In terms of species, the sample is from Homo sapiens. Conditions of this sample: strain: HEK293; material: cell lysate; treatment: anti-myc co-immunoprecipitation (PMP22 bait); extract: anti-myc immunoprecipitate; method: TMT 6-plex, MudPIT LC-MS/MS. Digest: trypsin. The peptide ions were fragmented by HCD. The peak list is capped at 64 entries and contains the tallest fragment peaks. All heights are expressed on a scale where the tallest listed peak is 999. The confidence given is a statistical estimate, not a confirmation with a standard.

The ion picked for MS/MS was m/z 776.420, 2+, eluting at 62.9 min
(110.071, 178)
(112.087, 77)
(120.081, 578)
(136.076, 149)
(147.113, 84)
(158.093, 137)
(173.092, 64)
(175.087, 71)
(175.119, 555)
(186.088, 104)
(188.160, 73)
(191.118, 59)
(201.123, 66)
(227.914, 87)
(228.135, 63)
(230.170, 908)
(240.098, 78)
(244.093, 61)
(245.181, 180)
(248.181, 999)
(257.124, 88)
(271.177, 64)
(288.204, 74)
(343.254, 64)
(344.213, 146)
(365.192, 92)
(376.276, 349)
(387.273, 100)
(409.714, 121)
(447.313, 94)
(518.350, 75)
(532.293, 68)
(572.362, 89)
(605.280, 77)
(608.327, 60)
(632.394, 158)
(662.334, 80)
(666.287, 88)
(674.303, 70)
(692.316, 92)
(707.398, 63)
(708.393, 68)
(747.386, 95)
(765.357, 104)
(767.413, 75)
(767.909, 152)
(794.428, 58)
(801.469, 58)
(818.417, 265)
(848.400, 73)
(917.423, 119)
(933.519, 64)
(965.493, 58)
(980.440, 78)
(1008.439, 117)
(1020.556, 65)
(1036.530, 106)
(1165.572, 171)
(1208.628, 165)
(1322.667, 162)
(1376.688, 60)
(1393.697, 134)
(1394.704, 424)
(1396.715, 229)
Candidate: (+229.16)-NSTSQAFAEVLR - very high, 99%
PTMs: a TMT 6/10/11-plex tag on the N-terminus
Theoretical neutral mass: 1550.8256 Da
Matched intensity: 41%
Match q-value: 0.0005
Organism: Homo sapiens
Residues the ladder does not order: S2-T3
Matched peaks: imm(R-NH3) 112.087, imm(F) 120.081, y1-NH3 158.093, y1 175.119, cleaved tag 230.170, y2-NH3 271.177, y2 288.204, b1 344.213, y3 387.273, b3 532.293, b5 747.386, prec-H2O++ 767.413, prec-NH3++ 767.909, b6 818.417, y8 933.519, b7 965.493, y9 1020.556, b8 1036.530, b9 1165.572, y11 1208.628